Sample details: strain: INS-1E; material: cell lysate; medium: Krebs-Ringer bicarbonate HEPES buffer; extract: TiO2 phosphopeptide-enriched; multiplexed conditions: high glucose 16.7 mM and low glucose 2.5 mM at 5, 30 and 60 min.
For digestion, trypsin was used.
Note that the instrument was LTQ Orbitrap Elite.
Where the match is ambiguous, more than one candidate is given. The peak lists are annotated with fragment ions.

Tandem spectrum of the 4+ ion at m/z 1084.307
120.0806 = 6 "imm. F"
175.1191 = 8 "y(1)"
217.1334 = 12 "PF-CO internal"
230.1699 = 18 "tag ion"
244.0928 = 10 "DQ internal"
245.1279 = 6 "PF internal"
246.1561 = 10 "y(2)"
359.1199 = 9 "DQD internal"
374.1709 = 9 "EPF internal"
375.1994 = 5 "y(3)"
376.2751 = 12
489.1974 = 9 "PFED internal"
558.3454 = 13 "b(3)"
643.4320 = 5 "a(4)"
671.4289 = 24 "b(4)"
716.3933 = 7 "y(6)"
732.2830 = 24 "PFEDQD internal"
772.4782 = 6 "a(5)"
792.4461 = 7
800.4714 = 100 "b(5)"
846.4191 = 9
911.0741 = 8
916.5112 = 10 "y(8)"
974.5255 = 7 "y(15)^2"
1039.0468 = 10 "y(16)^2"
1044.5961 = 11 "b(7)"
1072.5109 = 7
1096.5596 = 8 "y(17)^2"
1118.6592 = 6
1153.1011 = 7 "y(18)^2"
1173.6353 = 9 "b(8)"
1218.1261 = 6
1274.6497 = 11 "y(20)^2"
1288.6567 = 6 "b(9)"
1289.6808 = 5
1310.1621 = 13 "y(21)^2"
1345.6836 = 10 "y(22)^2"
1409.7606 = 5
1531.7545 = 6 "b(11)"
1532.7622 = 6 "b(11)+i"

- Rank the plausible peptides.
  [TMT6plex]-LNTLEPFEDQDLAANELDESEK[TMT6plex]EETVTVVLEEAR
Estimated probability: 0.99

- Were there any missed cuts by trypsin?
  Cleavage was missed after K22, for a total of 1.

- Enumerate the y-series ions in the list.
  y1, y2, y3, y6, y8, y15, y16, y17, y18, y20, y21 and y22.